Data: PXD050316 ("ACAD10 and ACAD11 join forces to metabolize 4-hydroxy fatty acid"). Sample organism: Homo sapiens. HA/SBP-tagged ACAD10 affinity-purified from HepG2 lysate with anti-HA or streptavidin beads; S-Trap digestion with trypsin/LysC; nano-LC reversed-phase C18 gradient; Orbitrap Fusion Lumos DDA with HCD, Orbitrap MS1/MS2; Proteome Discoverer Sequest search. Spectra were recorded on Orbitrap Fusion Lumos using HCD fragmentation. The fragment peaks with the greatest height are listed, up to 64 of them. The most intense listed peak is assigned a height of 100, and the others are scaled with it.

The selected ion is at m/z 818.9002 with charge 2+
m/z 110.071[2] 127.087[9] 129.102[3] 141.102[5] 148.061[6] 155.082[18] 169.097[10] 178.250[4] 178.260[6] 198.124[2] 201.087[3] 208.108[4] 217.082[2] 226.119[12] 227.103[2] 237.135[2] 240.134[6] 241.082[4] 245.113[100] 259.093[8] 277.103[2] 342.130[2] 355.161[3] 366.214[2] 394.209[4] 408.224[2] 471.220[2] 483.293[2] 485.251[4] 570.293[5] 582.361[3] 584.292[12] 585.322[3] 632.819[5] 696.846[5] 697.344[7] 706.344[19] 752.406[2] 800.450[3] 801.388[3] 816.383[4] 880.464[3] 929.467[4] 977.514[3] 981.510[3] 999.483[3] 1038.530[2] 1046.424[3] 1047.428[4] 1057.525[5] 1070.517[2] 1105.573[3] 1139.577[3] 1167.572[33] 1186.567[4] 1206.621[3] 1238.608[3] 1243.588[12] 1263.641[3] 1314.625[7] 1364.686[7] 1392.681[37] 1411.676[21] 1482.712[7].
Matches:
  GPAPAGEQLRGATGEPE | confident
Molecular formula: C68H109N21O26
Theoretical neutral mass: 1635.7853 Da
Precursor mass error: +0.4 ppm
Intensity explained: 70%
Backbone bonds with an ion: 14 of 16
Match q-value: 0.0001
Protein's organism: Homo sapiens
Observed mass: 1635.786 Da
Peaks accounted for: a2 (127.087), int PA-CO (141.102), y1 (148.061), b2 (155.082), int PA (169.097), a3 (198.124), b3-H2O (208.108), b3 (226.119), y2-H2O (227.103), int APA (240.134), y2 (245.113), int PAGE (355.161), a5 (366.214), b5 (394.209), b15++ (696.846), y14-H2O++ (697.344), y14++ (706.344), y8 (816.383), y9 (929.467), b10 (977.514), y10 (1057.525), b12 (1105.573), y11 (1186.567), b13 (1206.621), y12 (1243.588), b14 (1263.641), y13 (1314.625), a15 (1364.686), b15 (1392.681), y14 (1411.676), y15 (1482.712)